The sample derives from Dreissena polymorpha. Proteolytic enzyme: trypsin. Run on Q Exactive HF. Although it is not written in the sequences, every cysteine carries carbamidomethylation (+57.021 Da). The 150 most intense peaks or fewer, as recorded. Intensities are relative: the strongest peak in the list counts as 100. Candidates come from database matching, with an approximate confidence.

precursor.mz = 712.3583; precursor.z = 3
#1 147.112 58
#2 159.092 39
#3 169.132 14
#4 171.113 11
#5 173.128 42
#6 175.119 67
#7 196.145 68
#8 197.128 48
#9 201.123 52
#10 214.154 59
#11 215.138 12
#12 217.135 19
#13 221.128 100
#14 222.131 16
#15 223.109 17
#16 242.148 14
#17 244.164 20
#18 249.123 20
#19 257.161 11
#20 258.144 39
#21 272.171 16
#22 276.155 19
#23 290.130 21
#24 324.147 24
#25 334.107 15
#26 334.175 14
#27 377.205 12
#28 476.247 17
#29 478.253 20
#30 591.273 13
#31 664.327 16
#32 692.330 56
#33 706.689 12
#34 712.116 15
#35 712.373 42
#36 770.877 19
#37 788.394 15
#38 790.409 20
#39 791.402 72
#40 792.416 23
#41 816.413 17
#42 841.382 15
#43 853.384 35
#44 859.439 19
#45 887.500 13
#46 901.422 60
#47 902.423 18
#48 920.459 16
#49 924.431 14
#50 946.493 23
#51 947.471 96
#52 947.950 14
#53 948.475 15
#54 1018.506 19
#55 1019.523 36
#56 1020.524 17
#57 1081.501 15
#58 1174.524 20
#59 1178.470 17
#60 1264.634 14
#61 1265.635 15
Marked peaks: y1 at 147.112, y2 at 276.155, y3 at 377.205, y4 at 478.253, y7 at 791.402, y8 at 920.459, y9 at 1019.523, y15++ at 816.413, y17++ at 947.471, b2 at 242.148, b5 at 591.273, y2-H2O at 258.144, b8-NH3 at 901.422, b12-NH3++ at 664.327, b14-H2O++ at 770.877, a2 at 214.154, precursor-NH3+++ at 706.689, b8-NH3 M+1 at 902.423, y9 M+1 at 1020.524
Call: QIFDSRGNPTVEVDVTTEK
Certainty: very strong, 99%
Alternatives: n/a
Molecular formula: C91H147N25O34; Monoisotopic mass: 2134.0542 Da; Mass error: -0.5 ppm; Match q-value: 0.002; Source protein: Enolase (DPMN_159151, A0A9D4IQG2); Taxon: Dreissena polymorpha; Precursor neutral mass: 2134.053 Da; Order not shown by the fragments: Q1-I2, F3-D4, R6-T10, V13-V15